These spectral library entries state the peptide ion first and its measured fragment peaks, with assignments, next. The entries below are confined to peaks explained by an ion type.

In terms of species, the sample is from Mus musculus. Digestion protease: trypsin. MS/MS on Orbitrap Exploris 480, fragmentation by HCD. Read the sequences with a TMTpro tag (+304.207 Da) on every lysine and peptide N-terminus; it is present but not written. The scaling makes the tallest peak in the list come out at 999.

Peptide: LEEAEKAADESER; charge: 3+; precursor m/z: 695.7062
102.056, 70 <Imm-E>
112.087, 78 <Imm-R-NH3>
158.093, 88 <y1-NH3>
175.119, 602 <y1>
217.082, 47 <internal-ES>
245.077, 30 <internal-DE>
287.135, 31 <y2-NH3>
304.161, 53 <y2>
305.214, 191 <intact tag>
374.167, 54 <y3-NH3>
390.304, 97 <a1>
391.194, 301 <y3>
418.298, 234 <b1>
502.227, 125 <y4-H2O>
520.237, 999 <y4>
547.342, 141 <b2>
605.324, 72 <y8^2>
618.238, 41 <y5-NH3>
635.265, 109 <y5>
648.393, 35 <a3>
654.888, 91 <b6^2>
676.385, 193 <b3>
690.408, 91 <b7^2>
705.364, 77 <y10^2>
706.302, 115 <y6>
725.926, 52 <b8^2>
747.423, 110 <b4>
769.885, 38 <y11^2>
777.339, 228 <y7>
783.440, 173 <b9^2>
834.409, 67 <y12^2>
847.960, 34 <b10^2>
876.467, 94 <b5>
1338.680, 34 <y9>
1409.730, 62 <y10>
1538.769, 32 <y11>
1667.804, 42 <y12>
Estimated probability: 0.99

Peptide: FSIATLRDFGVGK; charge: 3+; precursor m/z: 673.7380
120.081, 905 <Imm-F>
305.215, 819 <intact tag>
424.289, 428 <a1>
451.321, 858 <y1>
452.284, 683 <b1>
508.343, 999 <y2>
539.317, 492 <b2>
604.854, 270 <b8^2>
607.413, 213 <y3>
652.401, 456 <b3>
664.436, 583 <y4>
684.405, 190 <y10^2>
723.439, 683 <b4>
784.465, 162 <y12^2>
806.477, 211 <b5-H2O>
811.504, 385 <y5>
824.488, 447 <b5>
926.532, 340 <y6>
1065.608, 205 <y7-NH3>
1191.679, 250 <b8-NH3>
1208.698, 172 <b8>
Estimated probability: 0.99